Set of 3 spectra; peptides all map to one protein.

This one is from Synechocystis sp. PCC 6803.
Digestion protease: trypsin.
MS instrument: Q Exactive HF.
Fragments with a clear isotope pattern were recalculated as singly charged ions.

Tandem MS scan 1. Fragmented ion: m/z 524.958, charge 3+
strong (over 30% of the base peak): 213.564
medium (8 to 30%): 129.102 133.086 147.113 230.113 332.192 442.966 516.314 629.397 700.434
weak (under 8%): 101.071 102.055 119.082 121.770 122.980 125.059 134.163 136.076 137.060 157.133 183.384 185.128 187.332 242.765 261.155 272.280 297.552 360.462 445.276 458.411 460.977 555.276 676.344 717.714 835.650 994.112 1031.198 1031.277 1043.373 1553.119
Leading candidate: TQITEQTAAIAIANK (confidence 0.99)
Marked peaks: {"101.071": "imm(Q)", "102.055": "imm(E)", "129.102": "y1-H2O", "147.113": "y1", "230.113": "b2", "261.155": "y2", "332.192": "y3", "445.276": "y4", "516.314": "y5", "555.276": "b5-H2O", "629.397": "y6", "700.434": "y7"}

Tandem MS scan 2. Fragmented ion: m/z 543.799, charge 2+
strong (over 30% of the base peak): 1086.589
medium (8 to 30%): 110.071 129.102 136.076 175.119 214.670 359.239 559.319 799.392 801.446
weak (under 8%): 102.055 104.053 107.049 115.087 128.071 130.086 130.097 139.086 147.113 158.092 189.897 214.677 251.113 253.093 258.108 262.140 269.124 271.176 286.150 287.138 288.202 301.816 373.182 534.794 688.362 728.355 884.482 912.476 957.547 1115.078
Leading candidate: ERLEAEALR (confidence 0.99)
Marked peaks: {"102.055": "a1", "158.092": "y1-NH3", "175.119": "y1", "269.124": "b2-NH3", "271.176": "y2-NH3", "286.150": "b2", "288.202": "y2", "359.239": "y3", "534.794": "precursor-H2O^2", "559.319": "y5", "688.362": "y6", "728.355": "b6", "799.392": "b7", "801.446": "y7", "884.482": "a8", "912.476": "b8", "957.547": "y8", "1086.589": "precursor"}

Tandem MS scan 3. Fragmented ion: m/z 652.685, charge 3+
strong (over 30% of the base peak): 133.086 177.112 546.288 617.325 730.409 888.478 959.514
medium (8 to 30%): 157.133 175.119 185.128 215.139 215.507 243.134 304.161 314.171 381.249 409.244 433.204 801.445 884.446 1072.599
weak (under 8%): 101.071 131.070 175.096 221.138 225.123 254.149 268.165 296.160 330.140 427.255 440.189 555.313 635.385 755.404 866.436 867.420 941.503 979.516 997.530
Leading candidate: ELAIQNSQIASAIALEER (confidence 0.99)
Marked peaks: {"101.071": "imm(Q)", "157.133": "internal-LA-CO", "175.119": "y1", "185.128": "internal-LA", "215.139": "a2", "225.123": "b2-H2O", "243.134": "b2", "296.160": "b3-H2O", "304.161": "y2", "314.171": "b3", "330.140": "internal-QNS", "409.244": "b4-H2O", "427.255": "b4", "433.204": "y3", "546.288": "y4", "555.313": "b5", "617.325": "y5", "730.409": "y6", "801.445": "y7", "866.436": "b8-H2O", "867.420": "b8-NH3", "884.446": "b8", "888.478": "y8", "941.503": "y9-H2O", "959.514": "y9", "979.516": "b9-H2O", "997.530": "b9", "1072.599": "y10"}

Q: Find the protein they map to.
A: Flotillin family inner membrane protein sll1021 (sll1021, P72929).

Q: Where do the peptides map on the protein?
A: ELAIQNSQIASAIALEER (366-383), TQITEQTAAIAIANK (427-441), ERLEAEALR (444-452).

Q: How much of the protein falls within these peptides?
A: 42 of 673 residues; coverage 6%.